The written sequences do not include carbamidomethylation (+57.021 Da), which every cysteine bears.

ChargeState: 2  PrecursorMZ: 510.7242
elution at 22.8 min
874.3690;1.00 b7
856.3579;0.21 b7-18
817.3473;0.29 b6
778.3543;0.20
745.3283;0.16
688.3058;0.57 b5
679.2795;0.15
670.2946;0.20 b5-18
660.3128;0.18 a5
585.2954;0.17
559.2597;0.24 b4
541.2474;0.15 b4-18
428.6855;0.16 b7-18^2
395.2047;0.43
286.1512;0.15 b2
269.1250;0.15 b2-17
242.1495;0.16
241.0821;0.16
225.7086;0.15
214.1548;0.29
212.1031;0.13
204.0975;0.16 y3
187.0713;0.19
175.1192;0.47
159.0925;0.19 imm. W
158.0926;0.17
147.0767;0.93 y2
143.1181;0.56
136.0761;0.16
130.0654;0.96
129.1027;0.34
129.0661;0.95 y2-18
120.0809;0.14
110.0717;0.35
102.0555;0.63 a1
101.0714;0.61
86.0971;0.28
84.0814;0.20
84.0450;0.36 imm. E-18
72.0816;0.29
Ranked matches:
  ERSWEEGAG | confident
PTMs: none
Molecular formula: C42H61N13O17
Calculated monoisotopic mass: 1019.4308 Da
Error: +2.9 ppm
Neutral mass: 1019.434 Da
Termini: one end was not made by the enzyme
Order not shown by the fragments: E1-R2, S3-W4, A8-G9

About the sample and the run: This sample is of Streptomyces peucetius subsp. caesius origin. Enzymatic digestion was performed using trypsin. The peptide ions were fragmented by HCD; the mass spectrometer was Q Exactive HF.